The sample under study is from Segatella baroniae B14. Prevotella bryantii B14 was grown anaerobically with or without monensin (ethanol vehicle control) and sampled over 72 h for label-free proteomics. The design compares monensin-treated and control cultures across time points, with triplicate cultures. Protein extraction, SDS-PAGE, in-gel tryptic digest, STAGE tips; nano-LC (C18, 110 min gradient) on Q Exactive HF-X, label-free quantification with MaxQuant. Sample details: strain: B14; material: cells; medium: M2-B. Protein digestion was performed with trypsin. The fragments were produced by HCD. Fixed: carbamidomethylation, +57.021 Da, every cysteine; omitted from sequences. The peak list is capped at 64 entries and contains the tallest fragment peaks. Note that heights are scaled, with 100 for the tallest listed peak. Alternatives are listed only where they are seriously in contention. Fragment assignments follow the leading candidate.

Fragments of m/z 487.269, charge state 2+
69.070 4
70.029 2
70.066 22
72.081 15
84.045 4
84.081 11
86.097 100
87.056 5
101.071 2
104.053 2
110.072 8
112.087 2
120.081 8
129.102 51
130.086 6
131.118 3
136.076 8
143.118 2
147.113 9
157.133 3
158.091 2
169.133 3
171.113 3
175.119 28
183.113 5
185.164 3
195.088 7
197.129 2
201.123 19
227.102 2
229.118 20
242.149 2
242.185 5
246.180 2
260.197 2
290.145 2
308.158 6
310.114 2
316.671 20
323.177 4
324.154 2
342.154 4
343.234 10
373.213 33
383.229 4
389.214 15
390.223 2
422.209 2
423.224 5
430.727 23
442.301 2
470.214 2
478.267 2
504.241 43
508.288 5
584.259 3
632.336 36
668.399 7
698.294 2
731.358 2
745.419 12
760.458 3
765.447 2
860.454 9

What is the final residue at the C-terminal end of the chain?
Arginine (R).

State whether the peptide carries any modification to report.
No, nothing to report.

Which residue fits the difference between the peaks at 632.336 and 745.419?
The spacing comes out at 113.083. That corresponds to leucine or isoleucine (L/I), residue mass 113.084.

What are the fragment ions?
175.12	y1
290.15	y2
389.21	y3
504.24	y4
632.34	y5
316.67	y5^2+
745.42	y6
373.21	y6^2+
430.73	y7^2+
229.12	b2
158.09	y1-NH3
308.16	y5-NH3^2+
422.21	y7-NH3^2+
201.12	a2
478.27	prec-H2O^2+
242.19	internal IK
72.08	imm. V
84.08	imm. K-NH3
86.10	imm. L/I
112.09	imm. R-NH3

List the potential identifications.
#1 IDIKDVDR | 99%
Looks chimeric with: GHFQNNPPEVPVK [z=3] - y1 147.11, b2 195.09, y2 246.18, b3 342.15, y3 343.23, y4 442.30, b4 470.21, b5 584.26, y6 668.40, b6 698.29, y7 765.45